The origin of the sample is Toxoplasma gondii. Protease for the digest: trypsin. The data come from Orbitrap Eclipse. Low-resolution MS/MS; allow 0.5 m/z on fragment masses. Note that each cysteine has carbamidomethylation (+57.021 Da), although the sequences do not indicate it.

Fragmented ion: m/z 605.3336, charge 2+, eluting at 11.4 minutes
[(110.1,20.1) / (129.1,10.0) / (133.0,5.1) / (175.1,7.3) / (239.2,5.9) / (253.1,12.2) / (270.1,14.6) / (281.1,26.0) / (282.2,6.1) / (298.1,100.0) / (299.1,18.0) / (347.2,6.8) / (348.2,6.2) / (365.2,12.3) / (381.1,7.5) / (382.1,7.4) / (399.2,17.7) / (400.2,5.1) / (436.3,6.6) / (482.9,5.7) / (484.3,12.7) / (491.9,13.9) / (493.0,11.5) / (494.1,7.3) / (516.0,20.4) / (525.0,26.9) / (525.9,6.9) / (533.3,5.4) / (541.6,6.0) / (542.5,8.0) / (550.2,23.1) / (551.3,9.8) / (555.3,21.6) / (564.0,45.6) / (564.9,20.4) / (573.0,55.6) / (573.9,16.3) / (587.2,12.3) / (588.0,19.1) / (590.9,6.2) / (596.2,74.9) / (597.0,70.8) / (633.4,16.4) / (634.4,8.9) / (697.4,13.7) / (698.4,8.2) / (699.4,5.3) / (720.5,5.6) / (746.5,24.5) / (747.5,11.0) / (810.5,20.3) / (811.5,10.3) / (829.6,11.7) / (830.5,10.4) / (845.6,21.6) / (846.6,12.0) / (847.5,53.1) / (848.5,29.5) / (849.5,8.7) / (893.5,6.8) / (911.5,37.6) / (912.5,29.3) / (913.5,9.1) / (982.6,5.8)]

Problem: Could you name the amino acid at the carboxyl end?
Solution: Lysine, i.e. K.

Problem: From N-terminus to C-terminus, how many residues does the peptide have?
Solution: Length: 11 residues.

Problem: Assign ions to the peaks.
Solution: y8 845.6, y9 982.6, y9^2 491.9, y10^2 541.6, b3 365.2, y1-H2O 129.1, y9-H2O^2 482.9, b3-H2O 347.2, p-H2O^2 596.2, imm H 110.1, y8 isotope 846.6

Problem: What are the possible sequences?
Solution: QVHPETGVSKK (very likely)

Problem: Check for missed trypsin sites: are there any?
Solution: No cut occurred after K10, so the count is 1.